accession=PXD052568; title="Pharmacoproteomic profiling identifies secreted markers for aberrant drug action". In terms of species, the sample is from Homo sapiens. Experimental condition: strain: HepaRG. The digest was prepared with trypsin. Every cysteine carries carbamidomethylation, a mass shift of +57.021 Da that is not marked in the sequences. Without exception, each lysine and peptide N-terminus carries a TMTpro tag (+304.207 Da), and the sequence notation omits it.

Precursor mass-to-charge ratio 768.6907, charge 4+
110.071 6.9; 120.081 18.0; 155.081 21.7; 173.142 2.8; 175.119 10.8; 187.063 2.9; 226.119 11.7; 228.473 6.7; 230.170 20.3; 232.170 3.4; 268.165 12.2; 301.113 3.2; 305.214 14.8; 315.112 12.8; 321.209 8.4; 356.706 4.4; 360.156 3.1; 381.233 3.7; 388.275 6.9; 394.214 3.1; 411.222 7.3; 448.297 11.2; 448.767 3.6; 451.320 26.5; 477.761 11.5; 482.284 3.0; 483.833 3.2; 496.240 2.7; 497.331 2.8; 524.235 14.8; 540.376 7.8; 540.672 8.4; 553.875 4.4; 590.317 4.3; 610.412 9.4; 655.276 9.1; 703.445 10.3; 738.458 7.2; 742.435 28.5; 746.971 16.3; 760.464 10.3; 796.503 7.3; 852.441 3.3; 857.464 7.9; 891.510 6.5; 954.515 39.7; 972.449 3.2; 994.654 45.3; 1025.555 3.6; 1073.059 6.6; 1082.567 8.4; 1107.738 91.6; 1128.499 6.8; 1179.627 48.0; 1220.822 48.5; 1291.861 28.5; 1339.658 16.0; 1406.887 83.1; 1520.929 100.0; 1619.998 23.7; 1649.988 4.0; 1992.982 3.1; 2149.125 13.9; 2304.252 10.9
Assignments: y1 +R 175.119, y4 +AHV 482.284, y6 +FL 742.435, y7 +D 857.464, y8 +P 954.515, y8²⁺ 477.761, y9 +A 1025.555, y10 +G 1082.567, y11 +P 1179.627, y11²⁺ 590.317, y12 +C 1339.658, b3²⁺ +KGT 448.297, b4 +V 994.654, b5 +L 1107.738, b6 +L 1220.822, b7 +A 1291.861, b8 +D 1406.887, b9 +N 1520.929, b10 +V 1619.998, internal-PG 155.081, internal-PGA 226.119, internal-ADN 301.113, internal-CPG 315.112, internal-PDF 360.156, immonium H 110.071, immonium F 120.081, cleaved tag 305.214
Shortlist:
* KGTVLLADNVICPGAPDFLAHVR [almost certain]
Mass error: +2.9 ppm
Explained intensity: 71%
Observed mass: 3070.734 Da